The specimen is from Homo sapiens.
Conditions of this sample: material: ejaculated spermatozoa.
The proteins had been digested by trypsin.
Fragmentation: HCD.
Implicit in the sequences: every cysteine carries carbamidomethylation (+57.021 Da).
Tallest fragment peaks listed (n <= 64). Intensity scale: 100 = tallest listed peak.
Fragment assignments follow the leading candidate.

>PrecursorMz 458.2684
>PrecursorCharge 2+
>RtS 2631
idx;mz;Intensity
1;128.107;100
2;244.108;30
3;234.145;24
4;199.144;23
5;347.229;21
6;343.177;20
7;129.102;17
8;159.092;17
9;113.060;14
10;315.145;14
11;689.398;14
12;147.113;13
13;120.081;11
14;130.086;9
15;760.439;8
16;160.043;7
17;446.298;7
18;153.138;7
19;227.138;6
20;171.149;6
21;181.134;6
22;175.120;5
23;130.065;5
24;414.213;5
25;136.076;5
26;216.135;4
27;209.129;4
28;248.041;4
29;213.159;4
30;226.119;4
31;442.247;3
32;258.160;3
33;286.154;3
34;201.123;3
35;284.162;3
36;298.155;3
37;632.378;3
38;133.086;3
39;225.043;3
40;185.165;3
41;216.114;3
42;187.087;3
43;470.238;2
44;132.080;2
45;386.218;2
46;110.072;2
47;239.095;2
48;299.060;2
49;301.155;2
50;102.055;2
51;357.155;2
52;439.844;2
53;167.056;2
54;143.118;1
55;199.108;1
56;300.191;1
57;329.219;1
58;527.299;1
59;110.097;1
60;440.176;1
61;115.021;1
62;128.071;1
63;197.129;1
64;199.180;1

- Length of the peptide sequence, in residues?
  The peptide is 8 residues long.

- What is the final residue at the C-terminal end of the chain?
  Lysine, written K.

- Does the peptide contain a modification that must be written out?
  Yes. What should be reported: acetylation on the N-terminus.

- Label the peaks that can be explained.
  147.113: y1 +K, 234.145: y2 +S, 347.229: y3 +L, 446.298: y4 +V, 632.378: y5 +W, 689.398: y6 +G, 760.439: y7 +A, 227.138: b2 +(+42.01)-LA, 284.162: b3 +G, 470.238: b4 +W, 129.102: y1-H2O, 130.086: y1-NH3, 216.135: y2-H2O, 329.219: y3-H2O, 209.129: b2-H2O, 128.107: a1, 199.144: a2, 442.247: a4, 185.165: int VL-CO, 201.123: int LS, 213.159: int VL, 216.114: int GW-CO, 244.108: int GW, 258.160: int WV-CO, 286.154: int WV, 300.191: int VLS, 315.145: int AGW, 343.177: int GWV, 414.213: int AGWV, 159.092: immonium W

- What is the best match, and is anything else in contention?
  (+42.01)-LAGWVLSK (confidence 99%)

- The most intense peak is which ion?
  m/z 128.107 represents a1, namely the first residue (L), charge 1+, minus CO.

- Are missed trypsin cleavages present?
  No, none.

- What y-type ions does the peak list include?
  y1, y2, y3, y4, y5, y6 and y7.